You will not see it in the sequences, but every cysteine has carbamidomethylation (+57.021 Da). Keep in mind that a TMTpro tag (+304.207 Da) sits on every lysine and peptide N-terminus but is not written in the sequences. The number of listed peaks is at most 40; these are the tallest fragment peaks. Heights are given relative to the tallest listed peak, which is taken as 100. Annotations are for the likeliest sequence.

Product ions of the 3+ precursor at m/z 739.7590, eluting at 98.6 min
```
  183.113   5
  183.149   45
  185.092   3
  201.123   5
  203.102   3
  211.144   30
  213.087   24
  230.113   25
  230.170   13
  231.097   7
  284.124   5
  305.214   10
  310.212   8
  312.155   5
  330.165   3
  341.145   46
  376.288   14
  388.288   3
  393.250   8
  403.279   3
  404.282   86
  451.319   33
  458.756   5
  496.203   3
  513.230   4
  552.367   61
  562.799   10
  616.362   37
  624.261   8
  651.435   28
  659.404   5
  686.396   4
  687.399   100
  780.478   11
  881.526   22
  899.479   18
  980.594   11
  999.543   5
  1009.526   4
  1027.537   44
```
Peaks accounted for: y1+ +K (451.32) | y2+ +T (552.37) | y3+ +V (651.44) | y4+ +E (780.48) | y5+ +T (881.53) | y6+ +V (980.59) | b1+ +V (404.28) | b3+ +PD (616.36) | b4+ +A (687.40) | b6+ +PD (899.48) | b7+ +Q (1027.54) | b7-H2O+ (1009.53) | a1+ (376.29) | a4+ (659.40) | a7+ (999.54) | internal VT-H2O (183.11) | internal PI-CO (183.15) | internal PD-CO (185.09) | internal VT (201.12) | internal TE-CO (203.10) | internal PI (211.14) | internal PD (213.09) | internal TE (231.10) | internal PDA (284.12) | internal PIV (310.21) | internal VTE-H2O (312.16) | internal VTE (330.17) | internal PDQ (341.15) | internal PDAPD (496.20) | internal PDAPDQ (624.26) | tag ion (305.21)
Ranked matches:
* VPDAPDQPIVTEVTK (prob. 0.99)
PTMs: only the fixed ones
Calculated monoisotopic mass: 2216.2549 Da
Mass error: +0.1 ppm
Intensity explained: 90%
Bonds covered: 11 of 14
Neutral mass: 2216.255 Da
Residues whose order the peaks leave open: P2-D3, P5-D6, P8-I9

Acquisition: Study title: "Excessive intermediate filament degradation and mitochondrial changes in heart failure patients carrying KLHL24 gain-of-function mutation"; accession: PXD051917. Organism(s): Homo sapiens. The protease here was trypsin. Fragmentation: HCD; instrument: Orbitrap Exploris 480.